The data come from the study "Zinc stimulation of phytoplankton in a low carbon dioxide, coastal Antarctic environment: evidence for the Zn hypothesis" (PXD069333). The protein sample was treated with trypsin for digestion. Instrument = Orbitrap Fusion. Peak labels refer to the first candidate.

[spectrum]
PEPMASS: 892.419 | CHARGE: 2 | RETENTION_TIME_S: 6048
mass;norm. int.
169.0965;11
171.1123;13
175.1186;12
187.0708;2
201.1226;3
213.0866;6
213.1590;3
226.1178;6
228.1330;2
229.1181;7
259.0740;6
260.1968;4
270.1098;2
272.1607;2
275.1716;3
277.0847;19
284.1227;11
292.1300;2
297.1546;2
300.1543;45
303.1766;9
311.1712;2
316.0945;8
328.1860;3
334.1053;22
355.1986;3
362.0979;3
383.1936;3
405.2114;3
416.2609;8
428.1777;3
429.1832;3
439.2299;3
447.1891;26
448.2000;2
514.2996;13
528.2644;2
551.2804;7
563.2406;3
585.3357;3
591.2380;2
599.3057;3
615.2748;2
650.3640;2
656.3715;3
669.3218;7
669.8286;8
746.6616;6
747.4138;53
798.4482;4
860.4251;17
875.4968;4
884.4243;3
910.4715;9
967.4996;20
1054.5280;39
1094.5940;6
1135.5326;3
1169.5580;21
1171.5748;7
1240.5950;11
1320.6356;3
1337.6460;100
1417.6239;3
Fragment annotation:
m/z 169.10: internal PA
m/z 171.11: b(2)
m/z 175.12: y(1)
m/z 187.07: internal GE
m/z 259.07: internal EM(+15.99)-H2O
m/z 272.16: a(3)
m/z 277.08: internal EM(+15.99)
m/z 284.12: internal PAD
m/z 300.15: b(3)
m/z 303.18: y(3)
m/z 316.09: internal GEM(+15.99)-H2O
m/z 334.11: internal GEM(+15.99)
m/z 383.19: b(4)-CH4SO
m/z 405.21: internal AYLG
m/z 416.26: y(4)
m/z 428.18: internal PADSG
m/z 429.18: b(4)-H2O
m/z 447.19: b(4)
m/z 551.28: b(6)-CH4SO
m/z 591.24: internal PADSGY
m/z 615.27: b(6)
m/z 650.36: y(6)
m/z 669.32: y(13)^2
m/z 669.83: y(13)^2 M+1
m/z 747.41: y(7)
m/z 910.47: y(8)
m/z 967.50: y(9)
m/z 1054.53: y(10)
m/z 1169.56: y(11)
m/z 1240.60: y(12)
m/z 1337.65: y(13)
Peptide call: LGEM(+15.99)PADSGYPAYLGAR (very strong)
Chemical formula: C78H118N20O26S
Theoretical neutral mass: 1782.8247 Da
Share of listed intensity explained: 78%
Bonds covered: 13 of 16